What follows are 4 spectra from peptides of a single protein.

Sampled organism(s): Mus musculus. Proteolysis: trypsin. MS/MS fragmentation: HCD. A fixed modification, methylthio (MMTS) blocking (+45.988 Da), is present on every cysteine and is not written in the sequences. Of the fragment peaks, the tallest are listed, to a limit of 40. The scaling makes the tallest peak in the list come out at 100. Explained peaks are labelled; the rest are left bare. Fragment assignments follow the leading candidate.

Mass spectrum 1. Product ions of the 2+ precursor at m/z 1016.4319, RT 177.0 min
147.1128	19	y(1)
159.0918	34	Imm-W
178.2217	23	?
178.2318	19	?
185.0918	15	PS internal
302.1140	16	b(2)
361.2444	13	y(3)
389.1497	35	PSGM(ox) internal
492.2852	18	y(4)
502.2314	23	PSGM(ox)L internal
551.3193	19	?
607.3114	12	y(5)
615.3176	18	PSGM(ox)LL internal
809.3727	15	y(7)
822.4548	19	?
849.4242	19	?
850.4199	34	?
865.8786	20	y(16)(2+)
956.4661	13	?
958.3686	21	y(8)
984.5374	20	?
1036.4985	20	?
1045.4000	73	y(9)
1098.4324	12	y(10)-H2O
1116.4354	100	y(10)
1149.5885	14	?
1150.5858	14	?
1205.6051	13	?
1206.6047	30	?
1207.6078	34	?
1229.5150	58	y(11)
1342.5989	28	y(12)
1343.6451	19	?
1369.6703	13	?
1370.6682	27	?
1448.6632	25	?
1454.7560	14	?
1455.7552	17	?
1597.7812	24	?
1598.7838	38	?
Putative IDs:
  WDPSGM(ox)LLASCSDDMTLK	0.99

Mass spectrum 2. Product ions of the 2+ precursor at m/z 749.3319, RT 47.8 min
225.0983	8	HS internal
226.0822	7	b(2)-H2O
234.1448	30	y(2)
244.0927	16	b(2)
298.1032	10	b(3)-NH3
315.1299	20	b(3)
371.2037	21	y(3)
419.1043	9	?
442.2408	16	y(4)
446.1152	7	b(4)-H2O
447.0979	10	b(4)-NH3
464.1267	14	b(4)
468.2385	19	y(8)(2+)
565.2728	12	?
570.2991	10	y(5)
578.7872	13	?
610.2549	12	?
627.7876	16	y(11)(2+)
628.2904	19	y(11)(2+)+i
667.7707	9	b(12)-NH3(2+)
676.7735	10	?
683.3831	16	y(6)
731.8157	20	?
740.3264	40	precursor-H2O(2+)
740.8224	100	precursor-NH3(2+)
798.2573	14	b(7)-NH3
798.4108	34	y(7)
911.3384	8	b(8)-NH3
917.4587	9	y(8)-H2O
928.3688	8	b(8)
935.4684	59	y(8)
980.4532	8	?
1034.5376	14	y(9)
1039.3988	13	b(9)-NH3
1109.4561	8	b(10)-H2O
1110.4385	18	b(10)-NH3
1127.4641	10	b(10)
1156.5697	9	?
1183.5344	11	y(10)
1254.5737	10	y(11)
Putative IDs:
  QDACVHDLQAHSK	0.99

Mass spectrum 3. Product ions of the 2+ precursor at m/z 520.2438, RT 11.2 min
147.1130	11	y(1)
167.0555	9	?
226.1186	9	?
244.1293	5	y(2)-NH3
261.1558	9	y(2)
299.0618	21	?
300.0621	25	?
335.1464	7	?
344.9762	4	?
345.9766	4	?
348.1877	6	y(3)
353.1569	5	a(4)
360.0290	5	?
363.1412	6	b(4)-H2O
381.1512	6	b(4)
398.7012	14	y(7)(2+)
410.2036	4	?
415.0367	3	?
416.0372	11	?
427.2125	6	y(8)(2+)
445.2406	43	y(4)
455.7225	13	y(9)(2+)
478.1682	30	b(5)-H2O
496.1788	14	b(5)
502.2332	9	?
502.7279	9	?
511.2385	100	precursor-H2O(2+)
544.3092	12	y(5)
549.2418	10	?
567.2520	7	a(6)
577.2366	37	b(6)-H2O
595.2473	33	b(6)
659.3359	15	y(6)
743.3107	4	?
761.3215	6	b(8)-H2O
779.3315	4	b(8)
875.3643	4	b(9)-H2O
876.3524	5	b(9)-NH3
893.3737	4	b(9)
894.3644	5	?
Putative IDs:
  EGGHDVPSNK	0.99

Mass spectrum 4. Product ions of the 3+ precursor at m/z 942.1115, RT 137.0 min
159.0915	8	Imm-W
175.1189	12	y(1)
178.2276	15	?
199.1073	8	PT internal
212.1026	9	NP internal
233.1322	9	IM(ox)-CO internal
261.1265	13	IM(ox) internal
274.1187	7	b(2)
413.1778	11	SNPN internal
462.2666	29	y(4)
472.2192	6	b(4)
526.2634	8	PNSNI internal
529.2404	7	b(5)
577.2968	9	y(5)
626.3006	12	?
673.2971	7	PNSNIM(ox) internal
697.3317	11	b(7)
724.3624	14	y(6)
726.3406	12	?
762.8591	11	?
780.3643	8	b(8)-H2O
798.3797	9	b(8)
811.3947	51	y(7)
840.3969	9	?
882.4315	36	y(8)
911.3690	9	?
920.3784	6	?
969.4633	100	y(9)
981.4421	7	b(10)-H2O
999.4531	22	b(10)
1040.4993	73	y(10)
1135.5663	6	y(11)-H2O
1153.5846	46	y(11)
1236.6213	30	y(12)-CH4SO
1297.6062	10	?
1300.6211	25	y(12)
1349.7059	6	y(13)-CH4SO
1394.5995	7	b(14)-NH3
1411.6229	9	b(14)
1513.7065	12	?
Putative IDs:
  WSPTGPATSNPNSNIM(ox)LASASFDSTVR	0.99

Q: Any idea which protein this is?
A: F-box-like/WD repeat-containing protein TBL1X (Tbl1x, Q9QXE7).

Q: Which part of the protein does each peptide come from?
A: EGGHDVPSNK (230-239), WDPSGMLLASCSDDMTLK (370-387), QDACVHDLQAHSK (393-405), WSPTGPATSNPNSNIMLASASFDSTVR (412-438).

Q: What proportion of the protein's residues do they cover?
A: Together they cover 68 out of 527 residues (13%).